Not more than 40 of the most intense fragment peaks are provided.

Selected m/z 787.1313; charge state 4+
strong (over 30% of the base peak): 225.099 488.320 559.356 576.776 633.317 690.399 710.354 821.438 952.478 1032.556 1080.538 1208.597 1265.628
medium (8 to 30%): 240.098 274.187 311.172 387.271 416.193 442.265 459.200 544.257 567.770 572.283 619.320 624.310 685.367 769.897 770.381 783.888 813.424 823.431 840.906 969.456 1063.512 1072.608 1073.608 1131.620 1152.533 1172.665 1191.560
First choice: HSAYILQHSDLPGFNQEQQMMMATLVR [near certain, 99%]
Chemical formula: C136H213N39O41S3
Calculated mass: 3144.4943 Da
Share of listed intensity explained: 77%
Observed mass: 3144.496 Da
What each peak is:
ion	m/z
b2	225.10
y2	274.19
y3	387.27
internal-PGFN	416.19
b4	459.20
y4	488.32
y5	559.36
b10-H2O 2+	567.77
b5	572.28
b10 2+	576.78
b11-H2O 2+	624.31
b11 2+	633.32
b6	685.37
y6	690.40
b13 2+	710.35
b14 2+	783.89
b7	813.42
y7	821.44
b15 2+	840.91
y8	952.48
b17 2+	969.46
y9-NH3	1063.51
y9	1080.54
y10-NH3	1191.56
y10	1208.60
b11	1265.63

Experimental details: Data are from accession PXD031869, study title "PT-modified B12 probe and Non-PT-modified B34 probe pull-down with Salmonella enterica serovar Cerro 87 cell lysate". The analysed material came from Salmonella enterica subsp. enterica serovar Cerro. enzyme=trypsin. The mass spectrometer was Q Exactive.